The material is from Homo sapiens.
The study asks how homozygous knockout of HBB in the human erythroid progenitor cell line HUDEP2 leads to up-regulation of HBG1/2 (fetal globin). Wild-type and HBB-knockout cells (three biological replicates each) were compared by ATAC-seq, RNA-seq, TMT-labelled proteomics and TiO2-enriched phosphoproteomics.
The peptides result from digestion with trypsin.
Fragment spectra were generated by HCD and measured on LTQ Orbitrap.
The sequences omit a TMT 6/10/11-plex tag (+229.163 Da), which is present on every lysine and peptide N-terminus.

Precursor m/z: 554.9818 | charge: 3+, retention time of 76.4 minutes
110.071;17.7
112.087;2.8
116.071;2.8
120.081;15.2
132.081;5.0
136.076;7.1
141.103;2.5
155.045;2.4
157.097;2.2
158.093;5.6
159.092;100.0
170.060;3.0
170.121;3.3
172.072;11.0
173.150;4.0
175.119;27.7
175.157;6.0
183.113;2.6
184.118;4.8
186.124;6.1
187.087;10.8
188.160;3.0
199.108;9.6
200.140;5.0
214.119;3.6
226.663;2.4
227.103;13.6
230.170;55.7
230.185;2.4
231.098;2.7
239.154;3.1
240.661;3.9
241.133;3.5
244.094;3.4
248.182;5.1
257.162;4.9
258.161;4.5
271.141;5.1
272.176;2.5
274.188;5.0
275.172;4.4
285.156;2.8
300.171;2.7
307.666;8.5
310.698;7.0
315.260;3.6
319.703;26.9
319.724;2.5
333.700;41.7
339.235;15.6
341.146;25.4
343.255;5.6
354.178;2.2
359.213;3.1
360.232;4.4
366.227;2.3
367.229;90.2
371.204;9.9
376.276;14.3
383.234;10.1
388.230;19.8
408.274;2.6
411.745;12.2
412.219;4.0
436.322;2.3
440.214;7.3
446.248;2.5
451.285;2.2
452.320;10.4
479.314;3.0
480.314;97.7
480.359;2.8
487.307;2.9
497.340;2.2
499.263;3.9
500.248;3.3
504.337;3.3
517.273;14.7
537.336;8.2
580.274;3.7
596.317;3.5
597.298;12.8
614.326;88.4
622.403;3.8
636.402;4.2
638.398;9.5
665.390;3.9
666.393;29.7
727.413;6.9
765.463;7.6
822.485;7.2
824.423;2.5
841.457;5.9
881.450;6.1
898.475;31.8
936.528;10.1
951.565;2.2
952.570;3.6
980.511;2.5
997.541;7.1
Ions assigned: 110.071 imm(H) | 112.087 imm(R-NH3) | 157.097 int VG | 158.093 y1-NH3 | 159.092 imm(W) | 172.072 int GN | 175.119 y1 | 184.118 b1++ | 186.124 int NV-CO | 199.108 int PE-CO | 214.119 int NV | 227.103 int PE | 230.170 tag ion | 240.661 b2++ | 244.094 int EN | 257.162 y2-NH3 | 271.141 int VGN | 272.176 int LW-CO | 274.188 y2 | 285.156 int GNL | 300.171 int LW | 307.666 y5++ | 333.700 b3++ | 339.235 a1 | 341.146 int PEN | 367.229 b1 | 371.204 y3-NH3 | 383.234 b4++ | 388.230 y3 | 411.745 b5++ | 440.214 int PENV | 452.320 a2 | 480.314 b2 | 499.263 y4-H2O | 500.248 y4-NH3 | 517.273 y4 | 596.317 y5-H2O | 597.298 y5-NH3 | 614.326 y5 | 638.398 a3 | 666.393 b3 | 727.413 y6 | 765.463 b4 | 822.485 b5 | 824.423 y7-NH3 | 841.457 y7 | 881.450 y8-NH3 | 898.475 y8 | 936.528 b6 | 980.511 y9-NH3 | 997.541 y9
Top candidate: HLWVGNLPENVR (very high)
Mods: only the fixed ones | Calculated mass: 1661.9205 Da | From protein: Msx2-interacting protein (SPEN, Q96T58) | Taxon: Homo sapiens | Residues the ladder does not order: none